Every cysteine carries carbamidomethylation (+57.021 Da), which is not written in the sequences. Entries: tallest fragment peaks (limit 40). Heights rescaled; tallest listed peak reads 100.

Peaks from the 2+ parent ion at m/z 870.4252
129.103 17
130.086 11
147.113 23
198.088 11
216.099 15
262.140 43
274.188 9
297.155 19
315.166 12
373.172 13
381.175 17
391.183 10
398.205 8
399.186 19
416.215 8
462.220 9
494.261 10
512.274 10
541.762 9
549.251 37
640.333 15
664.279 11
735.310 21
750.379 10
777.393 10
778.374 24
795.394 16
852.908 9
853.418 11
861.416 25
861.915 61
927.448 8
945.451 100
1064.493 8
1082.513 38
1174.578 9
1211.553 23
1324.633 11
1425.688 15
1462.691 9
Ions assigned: 129.103 y1-H2O+; 130.086 y1-NH3+; 147.113 y1+; 198.088 b2-H2O+; 216.099 b2+; 262.140 y2+; 297.155 b3-H2O+; 315.166 b3+; 373.172 y3-H2O+; 391.183 y3+; 398.205 b4-H2O+; 399.186 b4-NH3+; 416.215 b4+; 462.220 y4+; 512.274 b5-NH3+; 541.762 y10++; 549.251 y5+; 640.333 b6-H2O+; 664.279 y6+; 735.310 y7+; 777.393 b7-H2O+; 778.374 b7-NH3+; 795.394 b7+; 861.416 parent-H2O++; 861.915 parent-NH3++; 927.448 y9-H2O+; 945.451 y9+; 1064.493 y10-H2O+; 1082.513 y10+; 1174.578 b11-NH3+; 1211.553 y11+; 1324.633 y12+; 1425.688 y13+
Assignment: QSVTLEHPIADSAEDK, probability 0.99
PTMs: none; Calculated monoisotopic mass: 1738.8374 Da; Explained intensity: 90%; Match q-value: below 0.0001; Source protein: Tryptophan halogenase (MXAN_1285, Q1DCT1); Residues: 492-507; Protein's organism: Myxococcus xanthus

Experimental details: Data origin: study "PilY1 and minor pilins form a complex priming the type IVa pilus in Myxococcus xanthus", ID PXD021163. Source species: Myxococcus xanthus DK 1622. Sample conditions: strain: DK1622 derivative. Digestion enzyme: trypsin. Run on Q Exactive.